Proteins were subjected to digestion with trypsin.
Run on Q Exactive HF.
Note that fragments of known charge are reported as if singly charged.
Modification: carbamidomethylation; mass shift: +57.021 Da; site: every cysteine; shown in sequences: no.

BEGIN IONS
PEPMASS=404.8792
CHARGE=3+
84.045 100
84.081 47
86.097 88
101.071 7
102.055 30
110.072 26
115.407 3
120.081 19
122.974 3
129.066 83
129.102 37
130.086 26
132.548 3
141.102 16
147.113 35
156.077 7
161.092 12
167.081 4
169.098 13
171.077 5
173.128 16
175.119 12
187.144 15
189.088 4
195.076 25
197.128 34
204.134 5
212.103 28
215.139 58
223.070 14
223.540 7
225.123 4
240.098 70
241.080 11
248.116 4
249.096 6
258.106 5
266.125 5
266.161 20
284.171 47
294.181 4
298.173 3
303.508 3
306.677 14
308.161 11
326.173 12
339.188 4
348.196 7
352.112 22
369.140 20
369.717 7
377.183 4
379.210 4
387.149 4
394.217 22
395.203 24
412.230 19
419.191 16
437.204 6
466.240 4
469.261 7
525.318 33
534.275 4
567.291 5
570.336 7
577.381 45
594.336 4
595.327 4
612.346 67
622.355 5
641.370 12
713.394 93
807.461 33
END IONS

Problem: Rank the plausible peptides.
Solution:
1. EQEITSLQHK [99%]

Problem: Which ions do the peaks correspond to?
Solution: y1 = 147.113, y2 = 284.171, y3 = 412.230, y4 = 525.318, y5 = 612.346, y5++ = 306.677, y6 = 713.394, b2 = 258.106, b3 = 387.149, y1-H2O = 129.102, y1-NH3 = 130.086, y2-H2O = 266.161, y3-H2O = 394.217, y3-NH3 = 395.203, y5-H2O = 594.336, y6-H2O++ = 348.196, y8-H2O++ = 469.261, b2-H2O = 240.098, b2-NH3 = 241.080, b3-H2O = 369.140, a1 = 102.055, int(TS-CO) = 161.092, int(TS-H2O) = 171.077, int(IT-CO) = 187.144, int(TS) = 189.088, int(IT-H2O) = 197.128, int(IT) = 215.139, int(QH) = 266.125, int(LQH) = 379.210, int(SLQH) = 466.240, immonium E-H2O = 84.045, immonium K-NH3 = 84.081, immonium L/I = 86.097, immonium Q = 101.071, immonium H = 110.072